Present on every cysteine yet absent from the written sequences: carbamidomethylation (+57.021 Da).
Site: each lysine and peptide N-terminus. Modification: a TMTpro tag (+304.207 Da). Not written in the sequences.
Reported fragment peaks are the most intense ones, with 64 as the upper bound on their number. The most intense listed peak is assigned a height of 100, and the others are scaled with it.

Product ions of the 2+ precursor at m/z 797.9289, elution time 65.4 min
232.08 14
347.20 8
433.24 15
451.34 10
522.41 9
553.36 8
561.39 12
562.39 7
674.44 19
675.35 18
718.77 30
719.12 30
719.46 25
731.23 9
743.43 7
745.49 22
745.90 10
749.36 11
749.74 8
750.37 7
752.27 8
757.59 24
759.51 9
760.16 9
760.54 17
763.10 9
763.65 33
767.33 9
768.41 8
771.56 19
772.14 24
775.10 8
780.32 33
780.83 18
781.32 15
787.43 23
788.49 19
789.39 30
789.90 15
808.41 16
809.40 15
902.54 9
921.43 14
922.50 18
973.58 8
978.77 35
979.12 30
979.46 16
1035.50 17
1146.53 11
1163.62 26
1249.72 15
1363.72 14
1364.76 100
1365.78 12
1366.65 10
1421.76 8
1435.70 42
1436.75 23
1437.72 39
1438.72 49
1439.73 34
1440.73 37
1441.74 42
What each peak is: 789.39 precursor-H2O(2+), 787.43 b4, 674.44 b3, 808.41 y8, 433.24 b1, 232.08 y2, 921.43 y9, 1363.72 b10, 561.39 b2, 759.51 a4, 347.20 y3
Best match: QQIIGGAFEDGR [very likely]
Modified residues: only the fixed ones
Calculated monoisotopic mass: 1593.8436 Da
Precursor error: -0.2 ppm
Matched intensity: 14%
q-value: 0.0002
Precursor neutral mass: 1593.843 Da
Order not fixed by the main ion series: G5-E9, G11-R12

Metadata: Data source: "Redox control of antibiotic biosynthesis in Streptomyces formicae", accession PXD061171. Sample source (organism): Streptomyces formicae. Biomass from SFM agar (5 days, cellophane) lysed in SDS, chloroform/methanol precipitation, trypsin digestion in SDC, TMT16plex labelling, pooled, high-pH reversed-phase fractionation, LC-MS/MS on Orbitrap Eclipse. Sample details: material: whole-cell biomass; medium: SFM agar; time: 5 days growth. Protease used: trypsin. For these measurements the instrument was Orbitrap Eclipse and fragmentation was done by CID. Expect fragment mass errors of up to 0.5 m/z.